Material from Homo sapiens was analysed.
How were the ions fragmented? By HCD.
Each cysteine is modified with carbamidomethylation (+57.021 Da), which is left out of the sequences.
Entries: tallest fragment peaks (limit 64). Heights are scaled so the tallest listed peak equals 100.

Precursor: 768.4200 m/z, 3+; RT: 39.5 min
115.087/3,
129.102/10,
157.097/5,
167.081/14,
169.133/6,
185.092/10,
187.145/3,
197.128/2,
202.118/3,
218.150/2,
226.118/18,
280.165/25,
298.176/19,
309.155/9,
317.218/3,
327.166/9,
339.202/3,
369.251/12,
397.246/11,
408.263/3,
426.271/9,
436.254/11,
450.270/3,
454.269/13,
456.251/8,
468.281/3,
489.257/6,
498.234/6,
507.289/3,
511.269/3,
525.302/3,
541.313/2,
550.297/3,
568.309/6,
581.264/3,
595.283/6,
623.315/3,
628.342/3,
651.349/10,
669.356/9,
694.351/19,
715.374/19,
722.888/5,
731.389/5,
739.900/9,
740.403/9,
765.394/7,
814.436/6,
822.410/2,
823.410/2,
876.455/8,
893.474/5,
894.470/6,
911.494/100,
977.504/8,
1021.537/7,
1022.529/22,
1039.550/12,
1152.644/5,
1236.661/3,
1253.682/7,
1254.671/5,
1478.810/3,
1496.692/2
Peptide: GVPSLVAGGSPQTLQPVSSSHVAK - 0.90
Elemental formula: C100H167N29O33
Precursor mass error: +4.4 ppm
Intensity explained: 77%
Protein's organism: Homo sapiens
Measured neutral mass: 2302.238 Da
Fragment annotation: y9+ (911.494), int. PSL-H2O (280.165), y10-NH3+ (1022.529), y7+ (715.374), int. PSL (298.176), int. PQ (226.118), int. PS-H2O (167.081), b5+ (454.269), y10+ (1039.550), int. VPSL (397.246), b5-H2O+ (436.254), a2+ (129.102), int. PS (185.092), y14++ isotope (740.403), y14++ (739.900), a5+ (426.271), int. PQT-H2O (309.155), int. PQT (327.166), y9++ (456.251), y10-H2O+ (1021.537), y12+ (1253.682), y9-NH3+ (894.470), int. VP-CO (169.133), int. PVSSSH (595.283), y11-NH3++ (568.309), y8+ (814.436), b2+ (157.097), y11+ (1152.644), y14-NH3++ (731.389), y9-H2O+ (893.474), int. PSLVA (468.281), y10-H2O++ (511.269), y14+ (1478.810), y12-NH3+ (1236.661), int. PSLVAG (525.302), y6+ (628.342), y3+ (317.218), int. LQP (339.202), y5+ (541.313), int. VP (197.128), y2+ (218.150)